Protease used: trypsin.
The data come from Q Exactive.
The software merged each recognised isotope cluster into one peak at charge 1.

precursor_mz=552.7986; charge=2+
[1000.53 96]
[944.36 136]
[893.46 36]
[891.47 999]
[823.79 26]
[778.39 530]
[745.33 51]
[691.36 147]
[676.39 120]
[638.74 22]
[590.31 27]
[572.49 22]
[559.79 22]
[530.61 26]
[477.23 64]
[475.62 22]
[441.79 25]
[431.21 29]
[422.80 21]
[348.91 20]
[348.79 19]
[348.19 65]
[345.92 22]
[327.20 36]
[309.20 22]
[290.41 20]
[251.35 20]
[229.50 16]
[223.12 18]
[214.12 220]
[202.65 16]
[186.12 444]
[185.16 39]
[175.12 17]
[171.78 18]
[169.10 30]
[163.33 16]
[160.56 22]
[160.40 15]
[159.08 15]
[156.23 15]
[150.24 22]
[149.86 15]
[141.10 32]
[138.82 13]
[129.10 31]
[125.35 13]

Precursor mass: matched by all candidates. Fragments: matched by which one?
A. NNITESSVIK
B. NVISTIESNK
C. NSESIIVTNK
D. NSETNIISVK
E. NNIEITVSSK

Selected: B, NVISTIESNK. Matches (b and y ions) = 0 for A, 8 for B, 0 for C, 0 for D and 0 for E.

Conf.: 0.99
Labelled peaks: 129.10 = y1-18, 186.12 = a2, 214.12 = b2, 327.20 = b3, 348.19 = y3, 431.21 = int(STIE), 477.23 = y4, 590.31 = y5, 691.36 = y6, 778.39 = y7, 891.47 = y8